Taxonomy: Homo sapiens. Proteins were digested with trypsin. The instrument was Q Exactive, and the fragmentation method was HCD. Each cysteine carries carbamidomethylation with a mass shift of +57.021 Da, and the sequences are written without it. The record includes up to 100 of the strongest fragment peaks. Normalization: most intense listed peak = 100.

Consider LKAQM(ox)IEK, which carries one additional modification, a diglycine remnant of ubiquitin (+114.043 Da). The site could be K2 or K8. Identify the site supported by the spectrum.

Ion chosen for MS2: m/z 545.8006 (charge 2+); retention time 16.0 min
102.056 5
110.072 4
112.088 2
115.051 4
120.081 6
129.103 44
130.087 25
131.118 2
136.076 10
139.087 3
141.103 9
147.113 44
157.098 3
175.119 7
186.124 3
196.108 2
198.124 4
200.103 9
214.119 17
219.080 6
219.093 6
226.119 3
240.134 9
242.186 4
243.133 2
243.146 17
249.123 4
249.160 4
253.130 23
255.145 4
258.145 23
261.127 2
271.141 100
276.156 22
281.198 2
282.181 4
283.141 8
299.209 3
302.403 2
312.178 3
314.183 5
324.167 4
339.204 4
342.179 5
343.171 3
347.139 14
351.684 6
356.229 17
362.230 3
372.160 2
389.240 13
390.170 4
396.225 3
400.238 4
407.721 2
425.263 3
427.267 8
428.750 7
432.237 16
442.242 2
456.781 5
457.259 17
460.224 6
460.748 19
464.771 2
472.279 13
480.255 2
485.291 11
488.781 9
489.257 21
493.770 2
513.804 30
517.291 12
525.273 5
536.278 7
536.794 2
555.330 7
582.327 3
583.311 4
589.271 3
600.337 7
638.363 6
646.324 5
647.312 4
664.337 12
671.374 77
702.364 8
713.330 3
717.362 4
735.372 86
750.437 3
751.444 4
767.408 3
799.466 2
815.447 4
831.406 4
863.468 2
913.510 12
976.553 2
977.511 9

Result: site K2, LK(gg)AQM(ox)IEK. Placement on K2 fits y1 at 147.113, y2 at 276.156 and y6 at 735.372; placement on K8 does not.

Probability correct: 0.99
Peak assignments: 735.372 = y6, 671.374 = y6-CH4SO, 147.113 = y1, 129.103 = y1-H2O, 513.804 = precursor-CH4SO++, 130.087 = y1-NH3, 258.145 = y2-H2O, 276.156 = y2, 489.257 = y7++, 356.229 = b2, 457.259 = y7-CH4SO++, 347.139 = int AQM(ox), 389.240 = y3, 472.279 = y4-CH4SO, 913.510 = y7-CH4SO, 664.337 = y5, 977.511 = y7, 702.364 = b5, 427.267 = b3, 600.337 = y5-CH4SO, 536.278 = y4, 555.330 = b4, 351.684 = b5++, 460.224 = int AQM(ox)I, 638.363 = b5-CH4SO, 102.056 = immonium E, 646.324 = y5-H2O, 717.362 = y6-H2O, 647.312 = y5-NH3, 751.444 = b6-CH4SO, 390.170 = int M(ox)IE, 815.447 = b6, 339.204 = b2-NH3, 343.171 = b5-NH3++, 536.794 = precursor-H2O++, 442.242 = int K(gg)AQ, 480.255 = y7-H2O++, 372.160 = int M(ox)IE-H2O